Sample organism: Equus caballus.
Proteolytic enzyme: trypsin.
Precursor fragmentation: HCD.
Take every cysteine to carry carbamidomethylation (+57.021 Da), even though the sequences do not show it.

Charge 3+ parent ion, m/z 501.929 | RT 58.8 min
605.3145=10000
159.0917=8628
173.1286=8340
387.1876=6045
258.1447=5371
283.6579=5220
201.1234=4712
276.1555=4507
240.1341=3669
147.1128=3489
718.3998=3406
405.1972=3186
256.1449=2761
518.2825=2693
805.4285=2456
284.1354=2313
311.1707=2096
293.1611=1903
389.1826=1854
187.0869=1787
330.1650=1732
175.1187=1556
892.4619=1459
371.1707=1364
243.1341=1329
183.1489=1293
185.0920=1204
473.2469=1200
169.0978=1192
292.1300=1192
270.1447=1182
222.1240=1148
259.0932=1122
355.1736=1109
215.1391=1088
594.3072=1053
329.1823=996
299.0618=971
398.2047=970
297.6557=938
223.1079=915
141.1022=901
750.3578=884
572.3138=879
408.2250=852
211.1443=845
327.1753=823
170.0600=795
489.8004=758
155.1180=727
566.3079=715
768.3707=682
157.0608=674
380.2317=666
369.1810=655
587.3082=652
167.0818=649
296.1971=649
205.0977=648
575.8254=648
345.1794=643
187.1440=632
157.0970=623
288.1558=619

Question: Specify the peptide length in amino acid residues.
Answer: Length: 13 residues.

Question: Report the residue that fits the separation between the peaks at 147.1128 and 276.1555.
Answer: Here the gap is 129.0427, a match for glutamate (E) with its residue mass of 129.0426.

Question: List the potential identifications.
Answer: EKAPWSSLSIEEK
Certainty: very high, 99%

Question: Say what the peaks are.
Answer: 147.11 (y1), 276.16 (y2), 405.20 (y3), 518.28 (y4), 605.31 (y5), 718.40 (y6), 805.43 (y7), 892.46 (y8), 258.14 (b2), 329.18 (b3), 387.19 (y3-H2O), 587.31 (y5-H2O), 240.13 (b2-H2O), 311.17 (b3-H2O), 408.23 (b4-H2O), 594.31 (b5-H2O), 297.66 (b5-H2O^2+), 768.37 (b7-H2O), 141.10 (internal-AP-CO), 169.10 (internal-AP), 173.13 (internal-SL-CO), 201.12 (internal-SL), 215.14 (internal-IE-CO), 243.13 (internal-IE), 259.09 (internal-EE), 270.14 (internal-SSL-H2O), 288.16 (internal-SSL), 330.17 (internal-SIE), 355.17 (internal-APW), 371.17 (internal-PWS), 159.09 (imm W)

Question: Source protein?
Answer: Cytochrome c oxidase subunit 4 isoform 1, mitochondrial (COX4I1, F6ZKC8), residues 222 to 234.

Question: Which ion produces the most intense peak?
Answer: m/z 605.3145: y5, the last 5 residues (SIEEK), charge 1+.

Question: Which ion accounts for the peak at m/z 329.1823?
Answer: m/z 329.1823: b3, the first 3 residues (EKA), charge 1+.